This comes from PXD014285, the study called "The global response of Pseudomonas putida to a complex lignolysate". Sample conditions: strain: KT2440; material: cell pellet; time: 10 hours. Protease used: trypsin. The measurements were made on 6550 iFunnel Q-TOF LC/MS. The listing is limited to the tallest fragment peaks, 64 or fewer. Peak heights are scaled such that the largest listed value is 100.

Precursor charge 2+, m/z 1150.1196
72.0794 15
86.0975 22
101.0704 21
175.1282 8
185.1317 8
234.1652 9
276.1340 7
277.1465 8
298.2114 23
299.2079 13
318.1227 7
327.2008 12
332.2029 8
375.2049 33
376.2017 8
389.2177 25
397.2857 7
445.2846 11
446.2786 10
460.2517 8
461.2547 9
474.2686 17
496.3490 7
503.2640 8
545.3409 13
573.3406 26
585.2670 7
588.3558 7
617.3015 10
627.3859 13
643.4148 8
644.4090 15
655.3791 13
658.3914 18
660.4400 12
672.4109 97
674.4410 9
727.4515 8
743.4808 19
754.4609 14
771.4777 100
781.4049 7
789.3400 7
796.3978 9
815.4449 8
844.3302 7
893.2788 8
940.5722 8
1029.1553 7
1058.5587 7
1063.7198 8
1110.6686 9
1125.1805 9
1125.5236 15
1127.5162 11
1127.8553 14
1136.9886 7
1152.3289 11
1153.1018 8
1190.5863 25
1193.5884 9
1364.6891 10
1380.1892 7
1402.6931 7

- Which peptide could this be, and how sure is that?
  ALLFQVVPAGLPYDVVNQPMK
Assignment confidence: secure, 99%

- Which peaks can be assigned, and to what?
  375.2049 [y3], 503.2640 [y4], 617.3015 [y5], 815.4449 [y7], 1190.5863 [y10], 185.1317 [b2], 298.2114 [b3], 445.2846 [b4], 573.3406 [b5], 672.4109 [b6], 771.4777 [b7], 655.3791 [b6-NH3], 754.4609 [b7-NH3], 545.3409 [a5], 644.4090 [a6], 743.4808 [a7], 276.1340 [int. FQ], 327.2008 [int. QVV], 389.2177 [int. LFQ], 474.2686 [int. FQVV], 72.0794 [immonium V], 86.0975 [immonium L/I], 101.0704 [immonium Q]

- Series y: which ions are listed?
  y3, y4, y5, y7 and y10.